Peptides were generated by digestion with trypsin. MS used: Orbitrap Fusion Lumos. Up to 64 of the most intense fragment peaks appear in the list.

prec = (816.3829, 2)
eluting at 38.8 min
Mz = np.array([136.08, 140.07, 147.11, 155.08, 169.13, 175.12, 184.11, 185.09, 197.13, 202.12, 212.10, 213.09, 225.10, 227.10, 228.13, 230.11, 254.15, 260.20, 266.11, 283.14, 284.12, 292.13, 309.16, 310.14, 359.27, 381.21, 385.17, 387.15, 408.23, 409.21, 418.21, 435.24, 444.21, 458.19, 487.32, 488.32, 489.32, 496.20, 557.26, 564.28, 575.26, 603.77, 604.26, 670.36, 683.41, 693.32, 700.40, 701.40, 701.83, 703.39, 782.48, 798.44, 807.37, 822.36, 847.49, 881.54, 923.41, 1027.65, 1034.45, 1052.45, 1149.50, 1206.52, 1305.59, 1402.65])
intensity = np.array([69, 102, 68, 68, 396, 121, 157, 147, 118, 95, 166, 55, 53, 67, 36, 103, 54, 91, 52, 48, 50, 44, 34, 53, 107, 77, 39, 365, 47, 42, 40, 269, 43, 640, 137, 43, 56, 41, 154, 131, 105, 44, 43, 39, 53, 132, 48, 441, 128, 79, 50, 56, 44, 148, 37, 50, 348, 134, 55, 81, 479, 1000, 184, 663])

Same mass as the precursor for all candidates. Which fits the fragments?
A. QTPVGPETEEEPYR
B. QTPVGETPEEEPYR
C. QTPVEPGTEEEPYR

The answer is A.

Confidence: 99%
Annotated peaks:
mz,ion
175.12,y1
435.24,y3
564.28,y4
693.32,y5
822.36,y6
923.41,y7
1052.45,y8
1149.50,y9
575.26,y9^2
1206.52,y10
603.77,y10^2
1305.59,y11
1402.65,y12
701.83,y12^2
230.11,b2
418.21,y3-17
1034.45,y8-18
212.10,b2-18
213.09,b2-17
309.16,b3-18
310.14,b3-17
408.23,b4-18
409.21,b4-17
202.12,a2
807.37,precursor-18^2
155.08,int. GP
169.13,int. PV-28
197.13,int. PV
227.10,int. PE
254.15,int. PVG
266.11,int. GPE-18
284.12,int. GPE
385.17,int. GPET
136.08,imm(Y)